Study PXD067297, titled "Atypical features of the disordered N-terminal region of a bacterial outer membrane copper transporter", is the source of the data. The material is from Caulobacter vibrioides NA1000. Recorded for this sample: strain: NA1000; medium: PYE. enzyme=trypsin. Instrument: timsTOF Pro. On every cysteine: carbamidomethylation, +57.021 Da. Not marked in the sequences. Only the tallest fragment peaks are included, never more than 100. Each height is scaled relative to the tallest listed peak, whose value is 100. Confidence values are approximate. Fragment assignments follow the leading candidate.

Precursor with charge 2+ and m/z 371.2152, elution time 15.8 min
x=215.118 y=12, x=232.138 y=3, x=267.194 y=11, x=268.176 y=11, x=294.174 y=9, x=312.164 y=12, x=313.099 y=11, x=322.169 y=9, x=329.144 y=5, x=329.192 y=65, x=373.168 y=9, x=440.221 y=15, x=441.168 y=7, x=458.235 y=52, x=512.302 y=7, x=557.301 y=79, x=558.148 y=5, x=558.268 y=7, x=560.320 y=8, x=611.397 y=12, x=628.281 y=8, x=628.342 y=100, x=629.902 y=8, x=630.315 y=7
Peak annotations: y2 +GR 232.138 | y3 +P 329.192 | y4 +E 458.235 | y5 +V 557.301 | y6 +A 628.342 | y3-NH3 312.164 | y4-H2O 440.221
Proposed peptide: LAVEPGR
Match confidence: almost certain
PTMs: none; Chemical formula: C32H56N10O10; Intensity explained: 69%; Bonds covered: 5 of 6; Measured neutral mass: 740.416 Da